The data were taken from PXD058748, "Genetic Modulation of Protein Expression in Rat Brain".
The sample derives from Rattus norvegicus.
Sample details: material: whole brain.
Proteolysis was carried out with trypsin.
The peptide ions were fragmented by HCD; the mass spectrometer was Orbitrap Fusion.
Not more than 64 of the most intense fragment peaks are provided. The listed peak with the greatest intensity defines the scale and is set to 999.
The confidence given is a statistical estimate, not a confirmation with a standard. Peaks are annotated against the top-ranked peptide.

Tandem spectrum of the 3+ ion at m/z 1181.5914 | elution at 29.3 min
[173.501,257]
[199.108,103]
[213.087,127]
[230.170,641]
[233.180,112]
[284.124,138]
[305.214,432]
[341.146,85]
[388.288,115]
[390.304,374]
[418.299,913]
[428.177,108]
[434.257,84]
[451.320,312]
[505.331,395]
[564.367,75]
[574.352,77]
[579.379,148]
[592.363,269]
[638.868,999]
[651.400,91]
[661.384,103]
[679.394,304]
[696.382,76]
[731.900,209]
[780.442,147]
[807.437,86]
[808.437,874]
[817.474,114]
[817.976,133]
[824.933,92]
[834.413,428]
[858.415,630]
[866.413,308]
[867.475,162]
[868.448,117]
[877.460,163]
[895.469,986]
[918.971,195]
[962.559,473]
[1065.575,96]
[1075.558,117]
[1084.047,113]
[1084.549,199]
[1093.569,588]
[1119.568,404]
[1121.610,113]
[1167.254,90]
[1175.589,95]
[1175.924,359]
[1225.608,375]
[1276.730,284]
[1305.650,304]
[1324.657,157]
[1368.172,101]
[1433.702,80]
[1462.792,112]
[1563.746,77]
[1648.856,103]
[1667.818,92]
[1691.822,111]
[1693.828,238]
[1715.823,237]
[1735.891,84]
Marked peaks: y1 +K(tmtpro) (451.320) | y2 +Q (579.379) | y6 (962.559) | y9 +ASR (1276.730) | y9 2+ (638.868) | y10 2+ +D (696.382) | y11 +A (1462.792) | y11 2+ (731.900) | y13 +GE (1648.856) | y13 2+ (824.933) | y14 +S (1735.891) | y14 2+ (868.448) | y15 2+ +T (918.971) | y19 2+ (1084.047) | y20 2+ +A (1119.568) | y22 2+ +PD (1225.608) | y24 2+ +PT (1324.657) | b1 +(tmtpro)-L (418.299) | b2 +S (505.331) | b3 +S (592.363) | b4 +S (679.394) | b5 +E (808.437) | b6 +S (895.469) | b8 +PT (1093.569) | b10 +PD (1305.650) | b12 +AG (1433.702) | b3-H2O (574.352) | b4-H2O (661.384) | b6-H2O (877.460) | b8-H2O (1075.558) | a1 (390.304) | a3 (564.367) | a4 (651.400) | a5 (780.442) | a6 (867.475) | a8 (1065.575) | precursor-H2O 3+ (1175.589) | precursor-NH3 3+ (1175.924) | int PT (199.108) | int PD (213.087) | int PDA (284.124) | int PDAG (341.146) | int PDAGS (428.177) | cleaved tag (305.214) | y19 2+ iso1 (1084.549)
Best match: (tmtpro)-LSSSESPTPDAGSSVTSGEADASRPGTQQK(tmtpro)
Est. probability: 0.99
Error: -3.0 ppm; Share of listed intensity explained: 75%; Backbone bonds with an ion: 19 of 29